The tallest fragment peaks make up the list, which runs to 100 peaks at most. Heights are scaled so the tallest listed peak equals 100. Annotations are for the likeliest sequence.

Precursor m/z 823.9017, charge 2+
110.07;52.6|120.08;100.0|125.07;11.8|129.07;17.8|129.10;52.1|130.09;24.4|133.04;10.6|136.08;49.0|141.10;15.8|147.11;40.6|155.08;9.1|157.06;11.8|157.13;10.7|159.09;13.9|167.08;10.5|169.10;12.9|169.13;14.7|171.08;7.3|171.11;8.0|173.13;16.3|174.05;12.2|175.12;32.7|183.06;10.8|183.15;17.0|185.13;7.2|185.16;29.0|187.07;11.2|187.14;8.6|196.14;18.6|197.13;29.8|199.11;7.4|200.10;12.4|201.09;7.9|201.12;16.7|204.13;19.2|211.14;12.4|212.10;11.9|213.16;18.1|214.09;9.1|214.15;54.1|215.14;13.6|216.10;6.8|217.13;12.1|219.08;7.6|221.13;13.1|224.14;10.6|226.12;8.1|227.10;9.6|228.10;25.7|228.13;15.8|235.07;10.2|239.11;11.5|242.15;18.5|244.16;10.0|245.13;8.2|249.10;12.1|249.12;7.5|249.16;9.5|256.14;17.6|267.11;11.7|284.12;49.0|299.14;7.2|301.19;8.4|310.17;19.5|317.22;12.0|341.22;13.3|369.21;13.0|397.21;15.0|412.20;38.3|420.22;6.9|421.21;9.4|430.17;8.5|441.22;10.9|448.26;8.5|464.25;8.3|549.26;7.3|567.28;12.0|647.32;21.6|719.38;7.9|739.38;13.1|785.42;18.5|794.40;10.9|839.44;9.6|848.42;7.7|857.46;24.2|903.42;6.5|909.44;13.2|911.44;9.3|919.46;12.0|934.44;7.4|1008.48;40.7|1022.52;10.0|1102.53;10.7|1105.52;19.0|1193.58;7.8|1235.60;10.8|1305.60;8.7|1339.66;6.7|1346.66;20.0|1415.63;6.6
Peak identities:
| m/z | ion |
|---|---|
| 147.11 | y1 +K |
| 244.16 | y2 +P |
| 301.19 | y3 +G |
| 464.25 | y4 +Y |
| 739.38 | y7 +GAF |
| 911.44 | y9 +GD |
| 1008.48 | y10 +P |
| 1235.60 | y12 +LN |
| 412.20 | b3 +PWQ |
| 129.10 | y1-H2O |
| 130.09 | y1-NH3 |
| 1346.66 | y13-NH3 |
| 256.14 | a2 |
| 120.08 | immonium F |
| 136.08 | immonium Y |
| 159.09 | immonium W |
Candidate: PWQLNPGDGAFYGPK (0.99)
Calculated monoisotopic mass: 1645.7889 Da; Mass error: -0.0 ppm; Intensity explained: 28%; Bond coverage: 8 of 14; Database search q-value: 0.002; Measured neutral mass: 1645.789 Da; Residues the ladder does not order: P1-Q3, L4-N5, G7-D8, G9-F11

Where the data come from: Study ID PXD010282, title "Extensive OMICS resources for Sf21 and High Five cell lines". Species in the dataset: Spodoptera frugiperda and Trichoplusia ni. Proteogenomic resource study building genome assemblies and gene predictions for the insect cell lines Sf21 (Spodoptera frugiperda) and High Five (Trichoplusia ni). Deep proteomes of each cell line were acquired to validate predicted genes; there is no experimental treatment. Conditions of this sample: strain: Sf21; material: cells; extract: tryptic peptides, high pH reversed-phase prefractionated; method: MaxQuant Andromeda peak list, HCD FTMS. Enzyme used for proteolysis: trypsin. Multiply charged fragments may be listed at their singly charged m/z, since the data were charge-deconvoluted.